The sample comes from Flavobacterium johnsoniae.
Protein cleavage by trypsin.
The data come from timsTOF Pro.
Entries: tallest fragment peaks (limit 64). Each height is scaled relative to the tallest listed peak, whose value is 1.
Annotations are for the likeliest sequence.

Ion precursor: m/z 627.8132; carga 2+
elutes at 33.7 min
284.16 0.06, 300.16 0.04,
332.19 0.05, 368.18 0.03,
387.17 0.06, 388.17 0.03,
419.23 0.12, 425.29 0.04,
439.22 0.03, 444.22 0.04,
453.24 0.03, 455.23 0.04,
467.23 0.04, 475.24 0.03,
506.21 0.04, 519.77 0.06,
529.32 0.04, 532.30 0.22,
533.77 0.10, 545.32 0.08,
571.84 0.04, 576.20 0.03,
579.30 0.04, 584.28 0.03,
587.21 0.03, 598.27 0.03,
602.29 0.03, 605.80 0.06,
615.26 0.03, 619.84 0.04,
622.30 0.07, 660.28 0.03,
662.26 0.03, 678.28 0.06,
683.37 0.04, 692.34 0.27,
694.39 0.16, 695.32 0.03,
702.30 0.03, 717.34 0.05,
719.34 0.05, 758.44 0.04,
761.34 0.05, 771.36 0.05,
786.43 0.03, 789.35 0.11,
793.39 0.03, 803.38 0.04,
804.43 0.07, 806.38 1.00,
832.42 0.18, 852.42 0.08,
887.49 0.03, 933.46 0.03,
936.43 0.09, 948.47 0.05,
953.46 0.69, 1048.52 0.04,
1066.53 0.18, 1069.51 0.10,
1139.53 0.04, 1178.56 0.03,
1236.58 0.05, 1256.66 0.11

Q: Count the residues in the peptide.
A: The peptide is 11 residues long.

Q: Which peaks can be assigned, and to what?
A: 332.19 (y3) | 419.23 (y4) | 532.30 (y5) | 692.34 (y6) | 806.38 (y7) | 953.46 (y8) | 1066.53 (y9) | 533.77 (y9++) | 789.35 (y7-NH3) | 936.43 (y8-NH3) | 1048.52 (y9-H2O) | 284.16 (b3-H2O) | 388.17 (internal NC(+57.02)L)

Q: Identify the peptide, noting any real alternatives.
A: STLFNC(+57.02)LSNAK
Match confidence: 0.99

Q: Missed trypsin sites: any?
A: Count: 0.